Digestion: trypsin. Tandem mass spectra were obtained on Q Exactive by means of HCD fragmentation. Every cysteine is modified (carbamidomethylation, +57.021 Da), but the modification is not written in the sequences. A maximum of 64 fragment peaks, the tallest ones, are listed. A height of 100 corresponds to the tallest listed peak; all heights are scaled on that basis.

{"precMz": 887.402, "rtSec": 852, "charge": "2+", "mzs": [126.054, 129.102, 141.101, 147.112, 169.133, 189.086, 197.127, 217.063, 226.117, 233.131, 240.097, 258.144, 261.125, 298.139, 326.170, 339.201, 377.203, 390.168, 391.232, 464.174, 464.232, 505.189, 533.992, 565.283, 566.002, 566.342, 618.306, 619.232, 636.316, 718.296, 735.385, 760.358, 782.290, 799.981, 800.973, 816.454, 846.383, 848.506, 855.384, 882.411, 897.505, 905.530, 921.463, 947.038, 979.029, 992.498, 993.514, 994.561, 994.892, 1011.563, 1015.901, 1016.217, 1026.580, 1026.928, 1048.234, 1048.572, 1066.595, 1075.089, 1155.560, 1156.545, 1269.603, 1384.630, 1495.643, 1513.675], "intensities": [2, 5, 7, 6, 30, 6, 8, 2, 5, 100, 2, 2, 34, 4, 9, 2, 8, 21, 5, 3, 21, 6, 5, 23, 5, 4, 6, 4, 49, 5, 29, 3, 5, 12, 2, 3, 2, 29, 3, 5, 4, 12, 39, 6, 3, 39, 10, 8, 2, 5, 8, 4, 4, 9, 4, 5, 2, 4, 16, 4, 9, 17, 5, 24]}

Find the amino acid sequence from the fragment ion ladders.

Converting the precursor at m/z 887.402 (2+) to neutral mass gives 1772.789 Da.

y series, C-terminal residue first, counted from water plus a proton (19.018):
y1 147.112: +128.094 = K
y3 377.203: +230.091 = a gap that may be E + T, or M + V (this step gives no order)
y4 464.232: +87.029 = S
y5 565.283: +101.051 = T
y6 636.316: +71.033 = A
y7 735.385: +99.069 = V
y8 921.463: +186.078 = W
y9 992.498: +71.035 = A
y10 1155.560: +163.062 = Y
y11 1269.603: +114.043 = N
y12 1384.630: +115.027 = D
y13 1513.675: +129.045 = E
Subtract the last y ion from the whole peptide (MH+): 260.12 = a gap that may be L/I + M(+15.99), or P + Y (this step gives no order)

b ions in order from the N-terminus, measured from a proton (1.007):
b2 261.125: +260.118 = a gap that may be L/I + M(+15.99), or P + Y (this step gives no order)
b3 390.168: +129.043 = E
b4 505.189: +115.021 = D
b5 619.232: +114.043 = N
b6 782.290: +163.058 = Y

So far the sequence reads (260.118 Da)EDNYAWVATS(230.091 Da)K, with masses in place of the unread parts.

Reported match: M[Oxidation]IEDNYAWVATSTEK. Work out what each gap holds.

M[Oxidation]I accounts for the 260.118 gap (calc. 260.119).
TE accounts for the 230.091 gap (calc. 230.090).
The whole peptide comes to 1772.793 Da, against 1772.789 measured.

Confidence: firm, 99%
Matched peaks:
129.102,y1-18
147.112,y1
189.086,int(TS)
197.127,b2-64
233.131,a2
258.144,y2-18
261.125,b2
326.170,b3-64
377.203,y3
390.168,b3
464.174,int(DNYA)
464.232,y4
505.189,b4
565.283,y5
618.306,y6-18
619.232,b5
636.316,y6
718.296,b6-64
735.385,y7
782.290,b6
921.463,y8
992.498,y9
1155.560,y10
1269.603,y11
1384.630,y12
1513.675,y13